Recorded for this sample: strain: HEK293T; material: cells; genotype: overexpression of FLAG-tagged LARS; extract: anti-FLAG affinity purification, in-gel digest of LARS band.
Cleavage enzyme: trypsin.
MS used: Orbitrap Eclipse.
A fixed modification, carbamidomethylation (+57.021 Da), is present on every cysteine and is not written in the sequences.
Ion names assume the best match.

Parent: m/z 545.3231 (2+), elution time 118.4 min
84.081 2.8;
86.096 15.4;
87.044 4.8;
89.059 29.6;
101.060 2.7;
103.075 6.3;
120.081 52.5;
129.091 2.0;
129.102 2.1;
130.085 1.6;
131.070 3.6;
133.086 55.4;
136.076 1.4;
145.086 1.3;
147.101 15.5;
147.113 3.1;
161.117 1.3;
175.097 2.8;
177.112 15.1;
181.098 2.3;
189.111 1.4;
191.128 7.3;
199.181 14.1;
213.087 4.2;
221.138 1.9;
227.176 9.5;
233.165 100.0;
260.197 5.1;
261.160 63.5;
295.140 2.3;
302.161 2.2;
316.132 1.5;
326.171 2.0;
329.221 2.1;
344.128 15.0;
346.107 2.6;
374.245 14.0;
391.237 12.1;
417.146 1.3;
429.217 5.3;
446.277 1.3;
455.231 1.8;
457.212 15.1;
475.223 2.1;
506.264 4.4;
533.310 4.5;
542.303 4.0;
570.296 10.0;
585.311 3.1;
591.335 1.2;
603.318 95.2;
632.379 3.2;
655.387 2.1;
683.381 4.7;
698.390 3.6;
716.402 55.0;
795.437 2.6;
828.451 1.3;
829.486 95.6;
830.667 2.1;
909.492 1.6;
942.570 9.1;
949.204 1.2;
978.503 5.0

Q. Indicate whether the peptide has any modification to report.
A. Nope.

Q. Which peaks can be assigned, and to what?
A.
| m/z | ion |
|---|---|
| 233.165 | a2 |
| 829.486 | y7 |
| 603.318 | y5 |
| 261.160 | b2 |
| 716.402 | y6 |
| 120.081 | imm(F) |
| 86.096 | imm(L/I) |
| 457.212 | int LPDM |
| 344.128 | int PDM |
| 199.181 | int LI-CO |
| 374.245 | b3 |
| 391.237 | y3 |
| 227.176 | int LI |
| 942.570 | y8 |
| 260.197 | y2 |
| 506.264 | y4 |
| 213.087 | int PD |
| 698.390 | y6-H2O |
| 585.311 | y5-H2O |
| 147.113 | y1 |
| 84.081 | imm(K-NH3) |
| 302.161 | y5²⁺ |
| 129.102 | y1-H2O |
| 326.171 | int LPD |
| 130.085 | y1-NH3 |

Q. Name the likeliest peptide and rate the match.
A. FLILPDMLK
Match confidence: 0.99

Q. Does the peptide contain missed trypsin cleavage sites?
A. Zero missed sites.